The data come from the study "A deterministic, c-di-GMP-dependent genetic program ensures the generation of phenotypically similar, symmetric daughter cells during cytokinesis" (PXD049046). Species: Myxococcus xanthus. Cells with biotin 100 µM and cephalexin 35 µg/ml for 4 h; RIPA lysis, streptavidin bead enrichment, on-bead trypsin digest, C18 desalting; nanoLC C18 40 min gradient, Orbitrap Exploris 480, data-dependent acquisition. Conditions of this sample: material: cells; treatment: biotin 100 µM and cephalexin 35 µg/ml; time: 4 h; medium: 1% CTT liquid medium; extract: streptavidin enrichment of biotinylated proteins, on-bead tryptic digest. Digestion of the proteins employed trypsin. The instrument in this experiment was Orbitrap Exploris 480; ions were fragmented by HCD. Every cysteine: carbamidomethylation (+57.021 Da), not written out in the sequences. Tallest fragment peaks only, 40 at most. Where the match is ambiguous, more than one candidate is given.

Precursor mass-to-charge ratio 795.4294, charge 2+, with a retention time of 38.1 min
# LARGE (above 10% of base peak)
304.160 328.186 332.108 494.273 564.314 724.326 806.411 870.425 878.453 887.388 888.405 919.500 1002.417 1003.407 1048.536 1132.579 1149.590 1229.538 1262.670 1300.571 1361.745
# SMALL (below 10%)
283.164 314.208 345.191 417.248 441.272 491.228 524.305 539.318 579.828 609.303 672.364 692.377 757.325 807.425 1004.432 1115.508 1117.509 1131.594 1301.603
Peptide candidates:
#1 DIVLTELNQFIER, 0.99
Modifications: none
Molecular formula: C71H116N18O23
Precursor error: -1.1 ppm
Share of listed intensity explained: 63%
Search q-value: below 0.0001
Protein: histidine kinase (BHS09_33780, A0AAE6KWK5)
Residues: 1573-1585
Species: Myxococcus xanthus
Measured neutral mass: 1588.844 Da
Order not shown by the fragments: D1-I2, E12-R13
Fragment ions: 304.160: y2+; 314.208: int VLT; 328.186: b3+; 417.248: y3+; 441.272: b4+; 524.305: b5-H2O+; 564.314: y4+; 672.364: y11-H2O++; 692.377: y5+; 806.411: y6+; 919.500: y7+; 1048.536: y8+; 1131.594: y9-H2O+; 1132.579: y9-NH3+; 1149.590: y9+; 1262.670: y10+; 1361.745: y11+
Probably mixed in: SDEPSLQLLVANLDYDDYVGR, 3+, precursor 794.72. Ions: 332.108: b3+; 494.273: y4+; 609.303: y5+; 724.326: y6+; 870.425: b8+; 887.388: y7+; 1002.417: y8+; 1115.508: y9+; 1229.538: y10+